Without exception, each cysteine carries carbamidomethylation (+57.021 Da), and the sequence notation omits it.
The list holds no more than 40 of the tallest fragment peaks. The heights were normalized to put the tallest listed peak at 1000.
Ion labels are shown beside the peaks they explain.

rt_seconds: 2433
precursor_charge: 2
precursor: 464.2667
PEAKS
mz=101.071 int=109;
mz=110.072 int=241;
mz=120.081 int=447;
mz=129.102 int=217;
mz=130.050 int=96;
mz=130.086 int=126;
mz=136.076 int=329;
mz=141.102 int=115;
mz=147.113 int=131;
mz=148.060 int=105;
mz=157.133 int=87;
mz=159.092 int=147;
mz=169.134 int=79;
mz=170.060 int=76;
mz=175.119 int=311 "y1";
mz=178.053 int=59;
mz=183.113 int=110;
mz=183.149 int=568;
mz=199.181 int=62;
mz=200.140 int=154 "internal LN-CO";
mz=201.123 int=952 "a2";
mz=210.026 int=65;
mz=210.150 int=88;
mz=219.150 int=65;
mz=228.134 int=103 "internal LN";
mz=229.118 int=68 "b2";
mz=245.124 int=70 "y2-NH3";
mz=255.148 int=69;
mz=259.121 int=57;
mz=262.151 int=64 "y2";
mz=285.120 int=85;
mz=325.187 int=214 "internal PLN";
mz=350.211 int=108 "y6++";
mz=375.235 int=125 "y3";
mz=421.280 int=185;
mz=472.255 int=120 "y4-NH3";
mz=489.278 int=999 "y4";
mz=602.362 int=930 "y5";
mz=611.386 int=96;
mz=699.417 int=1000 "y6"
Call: DLPLNISR (80%) or DIPLNLSR (15%)
I/L variants: identical fragment masses.

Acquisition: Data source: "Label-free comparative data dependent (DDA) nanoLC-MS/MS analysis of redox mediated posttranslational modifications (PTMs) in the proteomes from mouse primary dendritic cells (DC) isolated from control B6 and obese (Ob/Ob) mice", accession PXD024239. The sample under study is from Mus musculus. The proteins were cleaved with trypsin. Instrument of acquisition: Q Exactive HF.